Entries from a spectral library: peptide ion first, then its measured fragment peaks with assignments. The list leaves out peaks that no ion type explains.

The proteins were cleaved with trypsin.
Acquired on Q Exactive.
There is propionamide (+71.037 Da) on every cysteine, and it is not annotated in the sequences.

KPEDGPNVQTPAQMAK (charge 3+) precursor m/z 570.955
101.071	26	imm Q
129.103	70	y1-H2O
130.087	45	y1-NH3
147.113	60	y1
169.098	12	b3-H2O++
218.150	13	y2
297.156	38	int(PAQ)
323.173	34	y6++
349.191	17	y3
470.227	12	b4
477.249	14	y4
527.245	38	b5
548.288	19	y5
645.340	92	y6
738.342	100	b7
746.388	45	y7
837.411	30	b8
857.416	18	y8-NH3
Reliability: 0.99

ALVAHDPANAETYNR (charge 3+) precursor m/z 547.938
102.055	11	imm E
110.072	39	imm H
136.076	73	imm Y
143.118	9	int(VA-CO)
157.134	70	a2
158.093	16	y1-NH3
169.097	22	int(PA)
171.113	8	int(VA)
175.119	49	y1
185.129	34	b2
186.087	8	int(AN)
209.104	15	int(AH)
253.093	37	int(HD)
272.134	14	y2-NH3
289.162	15	y2
308.171	12	int(VAH)
324.131	25	int(AHD)
423.197	33	int(VAHD)
452.225	35	y3
492.292	9	b5
553.273	100	y4
607.323	44	b6
664.304	14	y5-H2O
682.316	52	y5
753.354	30	y6
775.413	26	b8
867.395	20	y7
889.455	16	b9
1018.459	14	y9-NH3
1035.485	26	y9
Reliability: 0.99

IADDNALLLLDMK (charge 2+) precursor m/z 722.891
104.053	16	imm M
129.102	31	y1-H2O
130.087	16	y1-NH3
147.113	34	y1
157.134	100	a2
185.129	67	b2
187.071	12	int(AD)
199.181	18	int(LL-CO)
201.124	16	int(LD-CO)
227.176	25	int(LL)
229.119	10	int(LD)
230.078	10	int(DN)
278.154	64	y2
298.212	9	int(ALL)
299.172	13	int(NAL)
300.155	18	b3
301.116	15	int(DNA)
340.260	11	int(LLL)
342.203	20	int(LLD)
345.105	15	int(DDN)
393.181	49	y3
397.170	12	b4-H2O
414.198	11	int(DNAL)
415.186	10	b4
416.140	28	int(ADDN)
455.288	14	int(LLLD)
506.265	48	y4
512.197	23	b5-NH3
529.223	21	b5
583.234	21	b6-NH3
600.265	18	b6
619.350	55	y5
696.322	14	b7-NH3
713.351	11	b7
732.434	55	y6
845.520	45	y7
916.559	21	y8
1030.598	13	y9
1145.630	13	y10
1260.654	32	y11
1331.688	26	y12
Reliability: 0.99

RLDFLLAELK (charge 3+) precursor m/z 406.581
102.056	3	imm E
112.087	2	imm R-NH3
120.081	32	imm F
129.103	18	y1-H2O
130.087	11	y1-NH3
147.113	25	y1
157.134	7	int(LA-CO)
173.092	4	int(AE-CO)
185.129	18	int(LA)
199.181	3	int(LL-CO)
201.087	12	int(AE)
215.139	3	int(EL-CO)
227.176	1	int(LL)
242.186	4	y2-H2O
243.134	1	int(EL)
260.197	35	y2
270.192	3	b2
314.171	22	int(LAE)
367.208	1	b3-H2O
368.195	3	b3-NH3
371.230	11	y3-H2O
385.220	100	b3
389.240	6	y3
427.255	3	int(LLAE)
460.277	36	y4
504.292	8	a4
532.289	72	b4
573.361	31	y5
617.378	15	a5
645.373	30	b5
686.446	1	y6
730.458	1	a6
758.454	2	b6
Reliability: 0.99

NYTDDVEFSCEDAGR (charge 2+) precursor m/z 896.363
120.081	5	imm F
136.076	46	imm Y
158.092	5	y1-NH3
175.119	21	y1
201.123	6	int(VE-CO)
217.081	5	int(TD)
229.118	4	int(VE)
232.140	10	y2
237.123	5	int(YT-CO)
250.119	100	a2
261.088	9	b2-NH3
265.119	6	int(YT)
278.114	44	b2
303.178	48	y3
314.097	4	int(TDD-H2O)
332.110	22	int(TDD)
361.150	5	b3-H2O
362.134	9	b3-NH3
379.162	13	b3
418.206	17	y4
431.178	7	int(TDDV)
495.175	6	int(YTDD)
547.250	10	y5
591.206	5	b5-H2O
592.190	7	b5-NH3
609.212	10	b5
721.295	25	y6
808.326	62	y7
955.396	73	y8
1066.423	17	y9-H2O
1084.438	87	y9
1183.508	33	y10
1298.536	25	y11
1395.549	4	y12-H2O
1396.528	4	y12-NH3
1413.559	40	y12
1496.596	5	y13-H2O
1497.577	5	y13-NH3
1514.614	45	y13
Reliability: 0.99

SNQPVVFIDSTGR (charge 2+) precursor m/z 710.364
101.071	35	imm Q
120.081	40	imm F
169.133	16	int(PV-CO)
175.120	17	y1
185.056	7	b2-NH3
197.128	19	int(PV)
202.082	30	b2
243.109	5	int(NQ)
296.197	8	int(PVV)
313.116	12	b3-NH3
330.141	17	b3
420.221	22	y4
535.248	13	y5
600.823	19	y11-H2O++
648.332	17	y6
795.400	39	y7
894.469	31	y8
1090.590	100	y10
Reliability: 0.99